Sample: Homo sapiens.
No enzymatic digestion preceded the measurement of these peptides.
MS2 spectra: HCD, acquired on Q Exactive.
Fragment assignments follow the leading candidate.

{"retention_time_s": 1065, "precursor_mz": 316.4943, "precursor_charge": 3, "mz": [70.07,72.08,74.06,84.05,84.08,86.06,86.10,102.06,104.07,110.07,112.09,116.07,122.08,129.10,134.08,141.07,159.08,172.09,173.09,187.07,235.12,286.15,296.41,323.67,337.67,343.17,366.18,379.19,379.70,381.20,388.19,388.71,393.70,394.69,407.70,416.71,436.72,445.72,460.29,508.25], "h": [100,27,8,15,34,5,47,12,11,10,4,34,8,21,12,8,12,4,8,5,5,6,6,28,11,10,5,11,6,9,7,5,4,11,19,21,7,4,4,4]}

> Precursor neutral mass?
First m/z − 1.00728, then × 3: 946.461 Da.

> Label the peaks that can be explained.
116.07  y1
173.09  y2
508.25  y5
381.20  y7^2
445.72  y8^2
187.07  b2
343.17  b3
172.09  b3^2
337.67  b6^2
388.19  b7^2
416.71  b8^2
436.72  y8-H2O^2
379.19  b7-H2O^2
407.70  b8-H2O^2
159.08  a2
235.12  internal PH
286.15  internal ER
70.07  immonium P
74.06  immonium T
84.05  immonium E-H2O
102.06  immonium E
110.07  immonium H
112.09  immonium R-NH3

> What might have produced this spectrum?
GERPPHTGP
Reliability: 99%

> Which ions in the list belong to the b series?
b2, b3, b6, b7 and b8.

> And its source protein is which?
Transmembrane protein PVRIG (PVRIG, Q6DKI7), residues 297 to 305.

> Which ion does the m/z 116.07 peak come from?
m/z 116.07 represents y1, namely the last residue (P), charge 1+.

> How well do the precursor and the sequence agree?
The deviation from the calculated m/z of 316.4946 is -1.1 ppm.